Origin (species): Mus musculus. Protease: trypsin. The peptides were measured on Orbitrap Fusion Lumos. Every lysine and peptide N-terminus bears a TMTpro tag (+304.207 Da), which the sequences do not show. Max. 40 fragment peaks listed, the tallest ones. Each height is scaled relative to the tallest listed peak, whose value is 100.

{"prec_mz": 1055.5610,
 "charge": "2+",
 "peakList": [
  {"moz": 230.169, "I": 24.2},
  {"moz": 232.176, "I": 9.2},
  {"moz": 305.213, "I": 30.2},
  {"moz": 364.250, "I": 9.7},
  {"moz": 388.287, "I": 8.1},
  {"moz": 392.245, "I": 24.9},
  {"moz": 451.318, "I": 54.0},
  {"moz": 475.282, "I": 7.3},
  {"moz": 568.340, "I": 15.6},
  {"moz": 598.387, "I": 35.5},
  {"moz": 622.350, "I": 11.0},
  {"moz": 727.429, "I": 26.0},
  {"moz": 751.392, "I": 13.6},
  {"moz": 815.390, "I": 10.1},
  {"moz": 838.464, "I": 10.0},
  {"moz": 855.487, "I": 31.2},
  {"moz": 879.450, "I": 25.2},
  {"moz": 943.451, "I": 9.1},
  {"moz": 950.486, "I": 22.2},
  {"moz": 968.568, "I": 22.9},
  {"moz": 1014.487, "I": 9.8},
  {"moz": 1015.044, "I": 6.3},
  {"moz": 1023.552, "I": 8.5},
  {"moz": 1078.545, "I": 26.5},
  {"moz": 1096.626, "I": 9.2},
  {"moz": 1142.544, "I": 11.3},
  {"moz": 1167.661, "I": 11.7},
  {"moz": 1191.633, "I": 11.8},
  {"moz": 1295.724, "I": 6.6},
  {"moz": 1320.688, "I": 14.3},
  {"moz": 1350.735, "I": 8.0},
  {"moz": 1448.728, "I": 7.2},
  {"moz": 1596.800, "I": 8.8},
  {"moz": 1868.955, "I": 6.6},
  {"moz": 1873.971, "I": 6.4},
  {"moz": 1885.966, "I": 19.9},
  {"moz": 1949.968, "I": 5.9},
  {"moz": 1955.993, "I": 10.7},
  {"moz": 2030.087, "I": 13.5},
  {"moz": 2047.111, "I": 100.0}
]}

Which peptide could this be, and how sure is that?
SM(ox)FEQAQIQEFK
Certainty: near certain

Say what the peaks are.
[(451.318, "y1"), (598.387, "y2"), (727.429, "y3"), (855.487, "y4"), (968.568, "y5"), (1096.626, "y6"), (1167.661, "y7"), (1295.724, "y8"), (392.245, "b1"), (815.390, "b4"), (943.451, "b5"), (1014.487, "b6"), (1142.544, "b7"), (838.464, "y4-NH3"), (475.282, "b2-CH4SO"), (622.350, "b3-CH4SO"), (751.392, "b4-CH4SO"), (879.450, "b5-CH4SO"), (950.486, "b6-CH4SO"), (1078.545, "b7-CH4SO"), (1191.633, "b8-CH4SO"), (1448.728, "b10-CH4SO"), (364.250, "a1"), (1023.552, "precursor-CH4SO²⁺"), (305.213, "intact tag")]

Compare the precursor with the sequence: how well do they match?
+0.6 ppm, based on a calculated m/z of 1055.5604.

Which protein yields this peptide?
Myosin regulatory light chain 2, atrial isoform (Myl7, Q9QVP4), residues 27 to 38.

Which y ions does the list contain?
y1, y2, y3, y4, y5, y6, y7 and y8.

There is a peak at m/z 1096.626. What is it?
The ion observed at m/z 1096.626 is y6. It represents the last 6 residues (QIQEFK), charge 1+.